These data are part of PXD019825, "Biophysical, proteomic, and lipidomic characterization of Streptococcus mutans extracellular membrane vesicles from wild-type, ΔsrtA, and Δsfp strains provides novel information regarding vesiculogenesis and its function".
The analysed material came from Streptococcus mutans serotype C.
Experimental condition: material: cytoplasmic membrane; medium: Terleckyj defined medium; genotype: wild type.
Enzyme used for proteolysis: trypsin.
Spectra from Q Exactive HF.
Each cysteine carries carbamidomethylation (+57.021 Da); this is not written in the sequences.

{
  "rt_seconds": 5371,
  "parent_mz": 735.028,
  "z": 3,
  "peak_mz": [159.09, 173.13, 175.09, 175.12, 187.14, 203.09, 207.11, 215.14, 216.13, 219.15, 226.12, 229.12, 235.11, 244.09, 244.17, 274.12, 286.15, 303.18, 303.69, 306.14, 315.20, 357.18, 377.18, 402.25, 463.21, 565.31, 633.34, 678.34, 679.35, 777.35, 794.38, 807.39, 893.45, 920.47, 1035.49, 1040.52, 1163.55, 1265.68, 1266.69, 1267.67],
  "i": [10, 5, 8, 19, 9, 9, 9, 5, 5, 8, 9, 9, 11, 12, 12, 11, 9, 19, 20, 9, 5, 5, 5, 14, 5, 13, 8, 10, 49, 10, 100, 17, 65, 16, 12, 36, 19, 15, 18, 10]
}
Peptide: SKVEYAELDQFVDNYVQR
How sure: firm
Other possibilities: none
Elemental formula: C98H147N25O33 | Matched intensity: 73% | Protein: Bacitracin synthetase (bacD, Q8DTJ8) | Species: Streptococcus mutans | Precursor neutral mass: 2202.062 Da | Order taken from the database: S1-K2, E4-A6
Interpreted peaks: 175.12: y1; 207.11: int. YA-CO; 216.13: b2; 229.12: int. VE; 235.11: int. YA; 244.09: int. DQ; 286.15: y2-NH3; 303.18: y2; 315.20: b3; 357.18: int. LDQ; 377.18: int. NYV; 402.25: y3; 565.31: y4; 678.34: b6; 679.35: y5; 777.35: y6-NH3; 794.38: y6; 807.39: b7; 893.45: y7; 920.47: b8; 1035.49: b9; 1040.52: y8; 1163.55: b10